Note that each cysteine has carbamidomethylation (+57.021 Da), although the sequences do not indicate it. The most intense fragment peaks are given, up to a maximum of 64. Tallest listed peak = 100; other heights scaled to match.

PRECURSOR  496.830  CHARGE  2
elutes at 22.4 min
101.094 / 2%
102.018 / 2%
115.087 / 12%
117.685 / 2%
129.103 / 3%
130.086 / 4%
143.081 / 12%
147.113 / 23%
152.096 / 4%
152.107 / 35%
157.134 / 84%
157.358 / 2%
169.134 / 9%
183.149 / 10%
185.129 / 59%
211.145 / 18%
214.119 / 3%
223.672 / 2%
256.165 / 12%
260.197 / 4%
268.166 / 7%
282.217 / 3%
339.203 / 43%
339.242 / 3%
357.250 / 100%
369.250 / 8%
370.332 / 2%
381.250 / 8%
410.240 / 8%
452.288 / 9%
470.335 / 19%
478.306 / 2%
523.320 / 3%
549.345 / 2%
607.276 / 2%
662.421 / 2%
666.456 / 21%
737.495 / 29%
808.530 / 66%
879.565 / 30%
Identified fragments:
* 147.113 = y1
* 260.197 = y2
* 357.250 = y3
* 470.335 = y4
* 666.456 = y5
* 737.495 = y6
* 369.250 = y6++
* 808.530 = y7
* 879.565 = y8
* 185.129 = b2
* 256.165 = b3
* 523.320 = b5
* 129.103 = y1-H2O
* 130.086 = y1-NH3
* 339.242 = y3-H2O
* 157.134 = a2
* 115.087 = internal AA-CO
* 143.081 = internal AA
* 183.149 = internal LP-CO
* 211.145 = internal LP
* 214.119 = internal AAA
* 268.166 = internal AK[Crotonyl]
* 339.203 = internal AAK[Crotonyl]
* 381.250 = internal AK[Crotonyl]L
* 410.240 = internal AAAK[Crotonyl]
* 452.288 = internal AAK[Crotonyl]L
* 478.306 = internal AK[Crotonyl]LP
Sequence: LAAAK[Crotonyl]LPIK, confident
Mods: crotonylation on K5; Chemical formula: C48H85N11O11; Calculated monoisotopic mass: 991.6430 Da; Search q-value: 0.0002; Protein: Large ribosomal subunit protein uL16 (rplP, P0ADY9); Location: 119-127; Taxon: Escherichia coli; Precursor neutral mass: 991.645 Da

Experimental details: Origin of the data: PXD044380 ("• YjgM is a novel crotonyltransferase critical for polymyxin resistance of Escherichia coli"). The sample material stems from Escherichia coli. Peptides were produced with trypsin as the protease. For these measurements the instrument was Q Exactive and fragmentation was done by HCD.